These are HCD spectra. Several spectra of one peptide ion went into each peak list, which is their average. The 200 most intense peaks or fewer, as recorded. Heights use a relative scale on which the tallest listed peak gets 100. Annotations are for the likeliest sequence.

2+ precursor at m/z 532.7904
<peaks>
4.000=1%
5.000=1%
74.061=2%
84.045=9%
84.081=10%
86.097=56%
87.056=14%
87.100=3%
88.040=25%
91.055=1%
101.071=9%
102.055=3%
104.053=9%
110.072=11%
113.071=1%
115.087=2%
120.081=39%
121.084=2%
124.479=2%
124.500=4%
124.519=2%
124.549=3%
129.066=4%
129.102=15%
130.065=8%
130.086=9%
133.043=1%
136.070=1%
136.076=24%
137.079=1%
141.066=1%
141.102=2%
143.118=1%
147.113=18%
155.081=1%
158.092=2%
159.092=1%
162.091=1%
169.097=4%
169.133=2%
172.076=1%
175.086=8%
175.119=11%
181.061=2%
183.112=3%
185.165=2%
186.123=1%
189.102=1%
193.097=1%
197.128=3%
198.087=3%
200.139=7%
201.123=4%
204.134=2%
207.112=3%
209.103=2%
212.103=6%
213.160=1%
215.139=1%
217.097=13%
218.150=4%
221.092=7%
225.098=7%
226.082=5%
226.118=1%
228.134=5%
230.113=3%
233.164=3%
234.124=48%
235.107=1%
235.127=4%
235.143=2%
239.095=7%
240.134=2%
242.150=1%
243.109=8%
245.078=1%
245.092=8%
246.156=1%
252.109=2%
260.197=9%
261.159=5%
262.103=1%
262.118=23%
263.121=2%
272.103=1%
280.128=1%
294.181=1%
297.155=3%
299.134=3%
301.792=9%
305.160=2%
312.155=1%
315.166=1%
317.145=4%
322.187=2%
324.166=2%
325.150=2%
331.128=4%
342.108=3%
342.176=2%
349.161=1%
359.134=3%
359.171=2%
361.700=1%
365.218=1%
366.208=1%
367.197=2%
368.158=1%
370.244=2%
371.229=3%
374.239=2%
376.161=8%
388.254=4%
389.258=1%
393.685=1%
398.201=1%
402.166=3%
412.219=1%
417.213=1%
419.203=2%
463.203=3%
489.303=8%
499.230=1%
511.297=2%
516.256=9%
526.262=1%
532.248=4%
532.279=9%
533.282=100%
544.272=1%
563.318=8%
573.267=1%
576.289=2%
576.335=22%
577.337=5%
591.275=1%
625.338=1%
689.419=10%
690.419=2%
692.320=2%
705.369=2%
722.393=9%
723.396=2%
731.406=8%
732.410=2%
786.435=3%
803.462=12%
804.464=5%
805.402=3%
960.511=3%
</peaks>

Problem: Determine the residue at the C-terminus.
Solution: That is lysine (K).

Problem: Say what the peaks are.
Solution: 147.113 (y1), 260.197 (y2), 388.254 (y3), 489.303 (y4), 576.335 (y5), 689.419 (y6), 803.462 (y7), 262.118 (b2), 376.161 (b3), 129.102 (y1-H2O), 130.086 (y1-NH3), 370.244 (y3-H2O), 371.229 (y3-NH3), 786.435 (y7-NH3), 245.092 (b2-NH3), 359.134 (b3-NH3), 87.056 (a1), 234.124 (a2), 183.112 (int. IS-H2O), 200.139 (int. NI-CO), 201.123 (int. IS), 212.103 (int. TQ-H2O), 228.134 (int. NI), 230.113 (int. TQ), 242.150 (int. QL), 297.155 (int. NIS-H2O), 299.134 (int. STQ-H2O), 315.166 (int. NIS), 317.145 (int. STQ), 74.061 (imm(T)), 84.045 (imm(Q-NH3)), 84.081 (imm(K-NH3)), 86.097 (imm(L/I)), 101.071 (imm(Q)), 120.081 (imm(F)), 87.100 (imm(L/I) iso1), 121.084 (imm(F) iso1), 235.127 (a2 iso1), 263.121 (b2 iso1), 389.258 (y3 iso1), 577.337 (y5 iso1), 690.419 (y6 iso1), 804.464 (y7 iso1)

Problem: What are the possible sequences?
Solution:
1. NFNISTQLK | confident, 99%

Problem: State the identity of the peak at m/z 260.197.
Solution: m/z 260.197: y2, the last 2 residues (LK), charge 1+.